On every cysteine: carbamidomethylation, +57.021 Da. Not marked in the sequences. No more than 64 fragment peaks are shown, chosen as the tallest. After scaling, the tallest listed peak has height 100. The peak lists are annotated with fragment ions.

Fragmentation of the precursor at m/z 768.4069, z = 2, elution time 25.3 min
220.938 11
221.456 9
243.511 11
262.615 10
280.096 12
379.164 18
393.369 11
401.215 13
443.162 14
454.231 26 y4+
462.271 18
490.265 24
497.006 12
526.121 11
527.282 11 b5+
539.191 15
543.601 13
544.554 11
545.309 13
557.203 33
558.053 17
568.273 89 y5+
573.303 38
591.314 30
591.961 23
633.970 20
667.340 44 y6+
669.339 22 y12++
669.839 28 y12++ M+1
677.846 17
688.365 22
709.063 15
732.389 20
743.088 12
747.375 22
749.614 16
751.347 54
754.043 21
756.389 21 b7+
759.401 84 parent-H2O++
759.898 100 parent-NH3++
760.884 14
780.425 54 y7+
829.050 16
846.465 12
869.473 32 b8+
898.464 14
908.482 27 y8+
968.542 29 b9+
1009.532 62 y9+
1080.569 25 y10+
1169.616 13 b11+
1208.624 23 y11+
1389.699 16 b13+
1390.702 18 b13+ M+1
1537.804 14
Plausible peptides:
1) VVEQATQLVNSGYK: 99%
Calculated mass: 1534.7991 Da | Precursor error: +0.1 ppm | Matched intensity: 53% | Cleavages seen: 11 of 13 | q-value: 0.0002 | Precursor neutral mass: 1534.799 Da

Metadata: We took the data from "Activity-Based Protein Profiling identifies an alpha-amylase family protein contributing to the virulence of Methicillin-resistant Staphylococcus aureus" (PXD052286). Taxonomy: Staphylococcus aureus. The sample: strain: USA300 JE2; material: cells; medium: tryptic soy agar with 100 mM MgCl2; time: 24 h growth; extract: streptavidin enrichment of probe-labelled proteins. Digestion protease: trypsin. Mass spectrometer: LTQ Orbitrap. Fragmentation method: CID.